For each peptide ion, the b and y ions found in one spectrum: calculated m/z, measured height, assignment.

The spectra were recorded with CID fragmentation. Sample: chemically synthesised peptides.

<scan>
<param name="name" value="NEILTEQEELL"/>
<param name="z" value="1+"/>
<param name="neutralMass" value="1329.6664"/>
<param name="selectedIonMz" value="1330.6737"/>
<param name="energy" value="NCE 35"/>
<masses>470.2609 571.3086 631.3297 700.3512 760.3723 828.4098 861.4200 957.4524 974.5041 1086.4950 1087.5881 1199.5790 1216.6307</masses>
<heights>19 12 33 63 22 74 53 137 42 453 85 1000 10</heights>
<label>"b(4)" "b(5)" "y(5)" "b(6)" "y(6)" "b(7)" "y(7)" "b(8)" "y(8)" "b(9)" "y(9)" "b(10)" "y(10)"</label>
</scan>

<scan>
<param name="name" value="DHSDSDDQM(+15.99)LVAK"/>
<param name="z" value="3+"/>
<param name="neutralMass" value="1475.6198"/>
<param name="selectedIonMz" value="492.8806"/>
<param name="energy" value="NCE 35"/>
<masses>147.1128 159.1128 218.1499 228.0797 253.0931 289.1725 317.2183 329.1092 340.1252 353.2018 386.6227 410.7153 430.3024 450.6519 455.1521 468.2288 511.7448 524.1696 542.1841 569.2582 577.3378 580.7117 612.7743 630.2458 657.2111 665.7644 681.3037 705.3964 772.2380 820.4233 900.2966 1047.3320 1160.4160</masses>
<heights>158 11 751 19 32 73 342 103 46 457 369 324 402 287 107 165 46 518 121 40 480 609 344 801 794 1000 32 171 163 42 37 31 18</heights>
<label>"y(1)" "y(3)++" "y(2)" "b(4)++" "b(2)" "y(5)++" "y(3)" "b(6)++" "b(3)" "y(6)++" "b(7)++" "y(7)++" "y(4)" "b(8)++" "b(4)" "y(8)++" "y(9)++" "b(9)++" "b(5)" "y(10)++" "y(5)" "b(10)++" "y(11)++" "b(11)++" "b(6)" "b(12)++" "y(12)++" "y(6)" "b(7)" "y(7)" "b(8)" "b(9)" "b(10)"</label>
</scan>

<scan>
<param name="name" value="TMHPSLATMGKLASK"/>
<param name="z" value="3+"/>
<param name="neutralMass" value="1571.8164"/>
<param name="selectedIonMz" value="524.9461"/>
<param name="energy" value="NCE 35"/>
<masses>147.1128 153.0946 185.5808 209.6366 233.0954 234.1072 234.1448 302.1949 305.1819 334.1653 367.7151 369.6838 370.1544 418.2390 418.2660 420.2076 467.2071 485.7279 510.2995 514.2386 546.3610 554.2391 578.2861 602.3419 603.3824 634.8281 667.3232 670.8714 713.8627 734.4229 736.3916 738.3604 835.4706 839.4080 906.5077 970.4485 1019.5918 1027.4700 1106.6238 1155.5649 1203.6765</masses>
<heights>1 2 25 10 57 23 23 14 30 27 50 52 213 93 93 41 57 26 171 87 39 48 29 1000 260 30 59 733 82 73 24 73 47 47 30 15 9 5 27 2 2</heights>
<label>"y(1)" "y(3)++" "b(3)++" "y(4)++" "b(2)" "b(4)++" "y(2)" "y(6)++" "y(3)" "b(6)++" "y(7)++" "b(7)++" "b(3)" "y(8)++" "y(4)" "b(8)++" "b(4)" "b(9)++" "y(10)++" "b(10)++" "y(5)" "b(5)" "b(11)++" "y(12)++" "y(6)" "b(12)++" "b(6)" "y(13)++" "b(14)++" "y(7)" "y(14)++" "b(7)" "y(8)" "b(8)" "y(9)" "b(9)" "y(10)" "b(10)" "y(11)" "b(11)" "y(12)"</label>
</scan>

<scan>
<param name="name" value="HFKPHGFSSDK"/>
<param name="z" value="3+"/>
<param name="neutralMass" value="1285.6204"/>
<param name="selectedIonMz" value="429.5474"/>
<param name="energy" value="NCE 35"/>
<masses>147.1128 175.0895 207.1184 262.1397 285.1346 292.1397 320.6505 324.1743 349.1718 352.6850 389.1799 413.2296 436.2038 437.7063 469.7352 501.7538 510.2823 513.2512 570.7647 575.2880 583.2722 640.2937 647.3412 704.3627 777.3526 874.4053 938.4631</masses>
<heights>94 61 9 10 190 21 8 373 18 72 46 173 17 41 48 63 89 119 1000 288 38 272 176 5 32 93 3</heights>
<label>"y(1)" "y(3)++" "b(3)++" "y(2)" "b(2)" "y(5)++" "y(6)++" "b(5)++" "y(3)" "b(6)++" "y(7)++" "b(3)" "y(4)" "y(8)++" "b(8)++" "y(9)++" "b(4)" "b(9)++" "b(10)++" "y(10)++" "y(5)" "y(6)" "b(5)" "b(6)" "y(7)" "y(8)" "b(8)"</label>
</scan>

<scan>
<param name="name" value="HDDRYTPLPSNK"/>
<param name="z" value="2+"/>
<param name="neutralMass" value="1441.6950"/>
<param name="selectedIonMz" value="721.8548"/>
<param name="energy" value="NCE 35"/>
<masses>253.0931 261.1557 328.1923 348.1878 368.1201 443.1961 445.2405 460.2478 499.7382 524.2212 538.2984 548.2645 558.3246 595.8118 648.8020 653.3253 655.3774 687.2845 756.4250 788.3322 885.3849 919.4883 998.4690 1075.5895 1095.5217 1182.5538 1190.6165 1296.5967 1305.6433</masses>
<heights>67 25 7 40 50 32 551 69 30 31 54 26 81 427 211 100 206 194 29 126 17 46 1000 54 15 23 198 26 24</heights>
<label>"b(2)" "y(2)" "y(6)++" "y(3)" "b(3)" "b(7)++" "y(4)" "y(8)++" "b(8)++" "b(4)" "y(9)++" "b(9)++" "y(5)" "y(10)++" "b(11)++" "y(11)++" "y(6)" "b(5)" "y(7)" "b(6)" "b(7)" "y(8)" "b(8)" "y(9)" "b(9)" "b(10)" "y(10)" "b(11)" "y(11)"</label>
</scan>

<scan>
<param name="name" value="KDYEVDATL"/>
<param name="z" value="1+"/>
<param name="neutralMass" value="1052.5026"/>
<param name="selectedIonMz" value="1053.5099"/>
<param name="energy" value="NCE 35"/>
<masses>407.1925 419.2137 518.2820 536.2351 635.3035 647.3246 750.3304 810.3880 821.3676 922.4153 925.4149</masses>
<heights>26 3 57 76 375 15 723 50 695 1000 12</heights>
<label>"b(3)" "y(4)" "y(5)" "b(4)" "b(5)" "y(6)" "b(6)" "y(7)" "b(7)" "b(8)" "y(8)"</label>
</scan>

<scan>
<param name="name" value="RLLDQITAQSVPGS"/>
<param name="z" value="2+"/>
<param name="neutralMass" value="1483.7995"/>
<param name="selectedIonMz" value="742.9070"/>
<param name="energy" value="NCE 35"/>
<masses>260.1241 270.1924 359.1925 383.2765 446.2245 456.2691 498.3035 520.2984 563.8144 574.2831 613.3486 626.3621 645.3203 661.8750 690.3857 739.4461 840.4938 859.4520 911.5309 987.5106 1039.5895 1102.5375 1126.6215 1215.6216 1225.6899</masses>
<heights>284 3 9 6 6 2 13 14 25 17 52 16 8 11 52 1 23 3 45 5 48 3 21 6 1000</heights>
<label>"y(3)" "b(2)" "y(4)" "b(3)" "y(5)" "b(8)++" "b(4)" "b(9)++" "b(10)++" "y(6)" "b(11)++" "b(5)" "y(7)" "b(12)++" "b(13)++" "b(6)" "b(7)" "y(9)" "b(8)" "y(10)" "b(9)" "y(11)" "b(10)" "y(12)" "b(11)"</label>
</scan>

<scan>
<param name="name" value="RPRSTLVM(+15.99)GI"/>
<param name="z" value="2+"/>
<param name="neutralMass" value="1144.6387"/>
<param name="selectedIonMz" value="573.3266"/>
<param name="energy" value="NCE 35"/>
<masses>189.1234 254.1611 299.6746 336.1588 356.2166 405.7509 410.2623 435.2272 479.2686 495.2761 497.2943 507.7793 548.3112 598.3420 649.3589 711.4260 736.3909 810.4944 892.4921 957.5298 989.5448 1014.5513</masses>
<heights>82 1000 53 295 99 381 130 71 508 35 62 444 52 10 46 69 54 130 647 7 332 9</heights>
<label>"y(2)" "b(2)" "b(5)++" "y(3)" "b(6)++" "b(7)++" "b(3)" "y(4)" "b(8)++" "y(9)++" "b(4)" "b(9)++" "y(5)" "b(5)" "y(6)" "b(6)" "y(7)" "b(7)" "y(8)" "b(8)" "y(9)" "b(9)"</label>
</scan>

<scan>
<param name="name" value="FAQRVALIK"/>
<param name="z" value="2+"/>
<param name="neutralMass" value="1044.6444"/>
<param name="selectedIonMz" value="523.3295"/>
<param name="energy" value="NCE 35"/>
<masses>147.1128 219.1128 252.1399 260.1969 272.1969 301.6741 337.1927 347.1714 350.2474 373.2809 393.7347 414.2767 444.3181 449.7953 450.2767 503.2725 543.3865 602.3409 673.3780 699.4875 786.4621 827.5461 898.5833 899.5461</masses>
<heights>4 20 1 135 1 2 25 7 2 82 76 64 47 80 80 64 32 65 196 41 898 65 15 1000</heights>
<label>"y(1)" "b(2)" "b(4)++" "y(2)" "y(5)++" "b(5)++" "b(6)++" "b(3)" "y(6)++" "y(3)" "b(7)++" "y(7)++" "y(4)" "y(8)++" "b(8)++" "b(4)" "y(5)" "b(5)" "b(6)" "y(6)" "b(7)" "y(7)" "y(8)" "b(8)"</label>
</scan>

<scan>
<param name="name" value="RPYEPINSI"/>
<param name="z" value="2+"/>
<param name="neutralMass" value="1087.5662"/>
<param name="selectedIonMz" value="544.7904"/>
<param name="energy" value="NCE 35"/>
<masses>219.1339 254.1611 322.1635 333.1768 378.7056 417.2245 435.7271 446.2609 479.2431 643.3198 672.3563 756.4039 835.4196 870.4468 932.4724 957.4789</masses>
<heights>141 75 2 153 13 57 107 8 1000 15 21 460 40 336 1 92</heights>
<label>"y(2)" "b(2)" "b(5)++" "y(3)" "b(6)++" "b(3)" "b(7)++" "y(4)" "b(8)++" "b(5)" "y(6)" "b(6)" "y(7)" "b(7)" "y(8)" "b(8)"</label>
</scan>